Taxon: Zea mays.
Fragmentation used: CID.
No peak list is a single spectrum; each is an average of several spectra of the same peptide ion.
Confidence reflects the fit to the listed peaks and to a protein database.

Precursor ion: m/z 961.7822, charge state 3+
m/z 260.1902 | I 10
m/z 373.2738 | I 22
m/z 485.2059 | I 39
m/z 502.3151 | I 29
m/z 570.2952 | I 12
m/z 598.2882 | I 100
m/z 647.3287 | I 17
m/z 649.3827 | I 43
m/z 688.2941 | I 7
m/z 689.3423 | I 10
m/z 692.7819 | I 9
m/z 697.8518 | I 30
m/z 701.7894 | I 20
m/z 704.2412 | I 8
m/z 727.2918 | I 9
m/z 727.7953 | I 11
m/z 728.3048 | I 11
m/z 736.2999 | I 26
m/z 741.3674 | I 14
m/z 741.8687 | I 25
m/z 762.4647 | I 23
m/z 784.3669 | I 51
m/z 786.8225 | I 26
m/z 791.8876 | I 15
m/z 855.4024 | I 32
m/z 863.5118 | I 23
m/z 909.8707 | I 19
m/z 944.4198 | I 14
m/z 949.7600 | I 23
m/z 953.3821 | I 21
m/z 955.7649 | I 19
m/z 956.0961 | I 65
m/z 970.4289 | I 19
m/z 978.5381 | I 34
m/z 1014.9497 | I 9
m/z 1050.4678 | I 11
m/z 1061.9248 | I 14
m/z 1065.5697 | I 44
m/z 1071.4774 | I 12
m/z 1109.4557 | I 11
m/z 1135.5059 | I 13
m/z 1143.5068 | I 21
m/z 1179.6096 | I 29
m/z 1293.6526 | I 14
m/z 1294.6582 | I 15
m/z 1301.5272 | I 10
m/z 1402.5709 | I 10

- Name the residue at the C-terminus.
  Lysine (K).

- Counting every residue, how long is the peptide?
  Residue count: 25.

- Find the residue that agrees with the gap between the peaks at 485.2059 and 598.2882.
  Between the peaks lies a gap of 113.0823, matching leucine or isoleucine (L/I), for which the residue mass is 113.0841.

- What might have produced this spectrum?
  SPNWIWADTDDTSTNNSDTLFELIK (prob. 98%)

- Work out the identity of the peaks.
  260.1902 y2, 373.2738 y3, 485.2059 b4, 502.3151 y4, 570.2952 a5, 598.2882 b5, 647.3287 y11++, 649.3827 y5, 689.3423 y12-NH3++, 697.8518 y12++, 741.3674 y13++, 741.8687 y13++ M+1, 762.4647 y6, 784.3669 b6, 791.8876 y14++, 855.4024 b7, 863.5118 y7, 955.7649 prec-H2O+++, 956.0961 prec-NH3+++, 970.4289 b8, 978.5381 y8, 1014.9497 y18++, 1050.4678 y19++, 1065.5697 y9, 1071.4774 b9, 1143.5068 y20++, 1179.6096 y10, 1293.6526 y11, 1294.6582 y11 M+1, 1301.5272 b11, 1402.5709 b12

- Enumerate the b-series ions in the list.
  b4, b5, b6, b7, b8, b9, b11 and b12.

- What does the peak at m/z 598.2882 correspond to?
  The peak at m/z 598.2882 is assigned to b5, which represents the first 5 residues (SPNWI), charge 1+.

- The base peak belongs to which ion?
  That peak, m/z 598.2882, is b5: the first 5 residues (SPNWI), charge 1+.

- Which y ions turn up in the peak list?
  y2, y3, y4, y5, y6, y7, y8, y9, y10, y11, y12, y13, y14, y18, y19 and y20.